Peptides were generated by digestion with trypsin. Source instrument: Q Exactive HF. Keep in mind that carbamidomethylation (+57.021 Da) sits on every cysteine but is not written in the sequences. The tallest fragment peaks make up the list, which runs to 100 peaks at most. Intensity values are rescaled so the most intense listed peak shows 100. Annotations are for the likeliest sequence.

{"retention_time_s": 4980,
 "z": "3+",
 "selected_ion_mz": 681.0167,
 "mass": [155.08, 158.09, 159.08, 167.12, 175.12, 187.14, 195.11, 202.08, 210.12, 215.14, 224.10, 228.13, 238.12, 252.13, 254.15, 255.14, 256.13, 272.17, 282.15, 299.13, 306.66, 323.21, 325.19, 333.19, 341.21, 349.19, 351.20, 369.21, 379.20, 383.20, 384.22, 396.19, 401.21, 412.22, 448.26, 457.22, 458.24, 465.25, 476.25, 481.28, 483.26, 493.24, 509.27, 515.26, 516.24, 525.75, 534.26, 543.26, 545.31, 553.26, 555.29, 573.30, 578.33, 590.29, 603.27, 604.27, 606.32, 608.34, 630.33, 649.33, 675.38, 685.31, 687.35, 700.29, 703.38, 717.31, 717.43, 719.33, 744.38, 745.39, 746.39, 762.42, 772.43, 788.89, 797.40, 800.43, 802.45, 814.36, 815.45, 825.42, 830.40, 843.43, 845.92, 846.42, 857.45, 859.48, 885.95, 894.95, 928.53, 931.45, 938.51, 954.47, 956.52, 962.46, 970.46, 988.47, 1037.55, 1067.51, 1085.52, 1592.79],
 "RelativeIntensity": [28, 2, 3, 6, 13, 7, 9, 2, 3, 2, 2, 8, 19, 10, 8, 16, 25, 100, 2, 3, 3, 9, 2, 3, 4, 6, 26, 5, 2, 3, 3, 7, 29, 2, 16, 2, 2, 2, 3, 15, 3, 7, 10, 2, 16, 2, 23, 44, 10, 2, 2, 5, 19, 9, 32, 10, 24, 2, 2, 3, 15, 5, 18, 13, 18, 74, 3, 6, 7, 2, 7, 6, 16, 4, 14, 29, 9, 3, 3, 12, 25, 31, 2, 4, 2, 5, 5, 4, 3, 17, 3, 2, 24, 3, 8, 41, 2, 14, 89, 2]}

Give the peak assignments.
m/z 155.08: internal-GP
m/z 158.09: y(1)-NH3+
m/z 159.08: internal-GT
m/z 167.12: internal-PP-CO
m/z 175.12: y(1)+
m/z 187.14: internal-TL-CO
m/z 195.11: internal-PP
m/z 202.08: internal-NS
m/z 215.14: internal-TL
m/z 228.13: internal-LN
m/z 238.12: internal-PGT-H2O
m/z 252.13: internal-GPP
m/z 254.15: b(3)+
m/z 255.14: y(2)-NH3+
m/z 256.13: internal-PGT
m/z 272.17: y(2)+
m/z 282.15: internal-PPS
m/z 299.13: internal-PSGG
m/z 323.21: a(4)+
m/z 325.19: internal-GGLP
m/z 333.19: b(4)-H2O+
m/z 349.19: internal-GPPP
m/z 351.20: b(4)+
m/z 369.21: internal-LPGT
m/z 379.20: internal-PPPS
m/z 383.20: y(3)-H2O+
m/z 396.19: internal-PPSGG
m/z 401.21: y(3)+
m/z 412.22: internal-PSGGL
m/z 448.26: b(5)+
m/z 457.22: y(8)-H2O++
m/z 476.25: internal-PPPPS
m/z 483.26: internal-PGTLN
m/z 493.24: internal-PPPSGG
m/z 509.27: internal-PPSGGL
m/z 516.24: y(4)+
m/z 534.26: y(10)-H2O++
m/z 543.26: y(10)++
m/z 545.31: b(6)+
m/z 573.30: internal-PPPPPS
m/z 603.27: y(5)+
m/z 700.29: y(6)-NH3+
m/z 717.31: y(6)+
m/z 788.89: y(16)-NH3++
m/z 797.40: y(16)++
m/z 825.42: b(10)-H2O+
m/z 830.40: y(7)+
m/z 843.43: b(10)+
m/z 845.92: y(17)++
m/z 931.45: y(8)+
m/z 938.51: b(11)-H2O+
m/z 956.52: b(11)+
m/z 970.46: y(9)-H2O+
m/z 988.47: y(9)+
m/z 1067.51: y(10)-H2O+
m/z 1085.52: y(10)+

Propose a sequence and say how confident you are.
VGPPPPPSGGLPGTLNSDEPR (confidence 99%)

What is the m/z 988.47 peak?
The signal at m/z 988.47 corresponds to y(9)+, namely the last 9 residues (GTLNSDEPR), charge 1+.

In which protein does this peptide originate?
16 kDa subunit of oxygen evolving system of photosystem II (LOC100499794, C6SWP9), residues 91 to 111.

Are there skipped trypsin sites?
None were missed.

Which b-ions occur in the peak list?
b3, b4, b5, b6, b10 and b11.